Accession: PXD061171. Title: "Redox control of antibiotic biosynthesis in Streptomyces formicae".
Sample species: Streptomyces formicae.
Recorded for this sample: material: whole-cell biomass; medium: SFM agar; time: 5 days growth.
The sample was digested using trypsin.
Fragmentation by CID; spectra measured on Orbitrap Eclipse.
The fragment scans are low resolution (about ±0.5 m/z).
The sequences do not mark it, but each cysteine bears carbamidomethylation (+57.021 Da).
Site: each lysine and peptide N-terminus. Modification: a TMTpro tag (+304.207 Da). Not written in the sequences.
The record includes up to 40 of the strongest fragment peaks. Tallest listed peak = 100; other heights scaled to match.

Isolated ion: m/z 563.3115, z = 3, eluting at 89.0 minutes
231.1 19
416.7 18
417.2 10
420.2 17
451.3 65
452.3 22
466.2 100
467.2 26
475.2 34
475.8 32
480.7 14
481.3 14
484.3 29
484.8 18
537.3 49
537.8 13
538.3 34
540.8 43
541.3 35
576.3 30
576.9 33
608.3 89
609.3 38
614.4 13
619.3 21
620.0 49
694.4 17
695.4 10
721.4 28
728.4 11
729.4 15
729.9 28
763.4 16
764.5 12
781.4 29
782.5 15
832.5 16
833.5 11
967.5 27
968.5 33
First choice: FLESWLAAPGHR [99%]
Mods: only the fixed ones | Error: -2.4 ppm | Explained intensity: 50% | Source protein: GCN5-related N-acetyltransferase (KY5_7327, A0A291QLM1) | Organism: Streptomyces formicae | Order not shown by the fragments: L2-E3, P9-R12
Explained peaks:
231.1 19 none
416.7 18 none
417.2 10 none
420.2 17 none
451.3 65 none
452.3 22 none
466.2 100 y4
467.2 26 y4+i
475.2 34 none
475.8 32 none
480.7 14 none
481.3 14 none
484.3 29 b5^2
484.8 18 none
537.3 49 y5
537.8 13 none
538.3 34 none
540.8 43 b6^2
541.3 35 none
576.3 30 b7^2
576.9 33 none
608.3 89 y6
609.3 38 y6+i
614.4 13 none
619.3 21 y11^2
620.0 49 none
694.4 17 b3
695.4 10 b3+i
721.4 28 y7
728.4 11 none
729.4 15 none
729.9 28 none
763.4 16 b4-18
764.5 12 none
781.4 29 b4
782.5 15 b4+i
832.5 16 none
833.5 11 none
967.5 27 b5
968.5 33 none